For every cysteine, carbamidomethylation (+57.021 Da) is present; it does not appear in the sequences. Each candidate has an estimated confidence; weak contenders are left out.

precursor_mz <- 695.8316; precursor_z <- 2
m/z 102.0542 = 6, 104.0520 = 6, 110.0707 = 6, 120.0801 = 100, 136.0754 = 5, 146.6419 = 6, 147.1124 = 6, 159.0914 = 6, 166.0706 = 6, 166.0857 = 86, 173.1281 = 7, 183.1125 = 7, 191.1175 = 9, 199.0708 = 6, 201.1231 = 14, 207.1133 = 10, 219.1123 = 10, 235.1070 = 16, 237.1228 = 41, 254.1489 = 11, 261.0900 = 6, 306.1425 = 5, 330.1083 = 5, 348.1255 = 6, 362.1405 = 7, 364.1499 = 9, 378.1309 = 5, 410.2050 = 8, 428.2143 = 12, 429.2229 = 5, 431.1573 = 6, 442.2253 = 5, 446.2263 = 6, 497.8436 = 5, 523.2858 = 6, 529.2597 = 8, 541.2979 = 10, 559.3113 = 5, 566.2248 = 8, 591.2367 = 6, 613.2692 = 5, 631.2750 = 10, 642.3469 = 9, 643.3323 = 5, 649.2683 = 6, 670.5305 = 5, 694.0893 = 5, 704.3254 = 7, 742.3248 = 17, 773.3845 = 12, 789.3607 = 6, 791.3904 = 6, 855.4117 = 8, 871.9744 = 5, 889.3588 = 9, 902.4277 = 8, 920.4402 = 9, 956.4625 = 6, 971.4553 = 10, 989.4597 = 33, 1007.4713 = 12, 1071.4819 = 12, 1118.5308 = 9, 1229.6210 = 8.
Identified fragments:
- y1, 166.0857
- y2, 237.1228
- b2, 201.1231
- b5, 446.2263
- b6, 559.3113
- b8, 791.3904
- b9, 920.4402
- b10, 1007.4713
- y2-18, 219.1123
- b2-18, 183.1125
- b3-18, 254.1489
- b5-18, 428.2143
- b6-18, 541.2979
- b7-18, 642.3469
- b8-18, 773.3845
- b9-18, 902.4277
- b10-18, 989.4597
- a2, 173.1281
- int(SF-28), 207.1133
- int(SF), 235.1070
- int(ME), 261.0900
- int(SFA), 306.1425
- int(TME), 362.1405
- int(ESF), 364.1499
- E immonium, 102.0542
- M immonium, 104.0520
- F immonium, 120.0801
First choice: LSASSLTMESFAF - very strong
Modified residues: none
Molecular formula: C62H95N13O21S
Calculated mass: 1389.6486 Da
Share of listed intensity explained: 65%
Bond coverage: 8 of 12
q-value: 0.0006
Protein match: Heterogeneous nuclear ribonucleoprotein U (HNRNPU, Q00839)
Precursor neutral mass: 1389.649 Da

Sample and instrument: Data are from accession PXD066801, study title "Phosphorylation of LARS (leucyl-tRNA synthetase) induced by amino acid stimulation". The specimen is from Homo sapiens. Sample details: strain: HEK293T; material: cells; genotype: overexpression of FLAG-tagged LARS; extract: anti-FLAG affinity purification, in-gel digest of LARS band. Digestion was done with trypsin. Instrument for these spectra: Orbitrap Eclipse.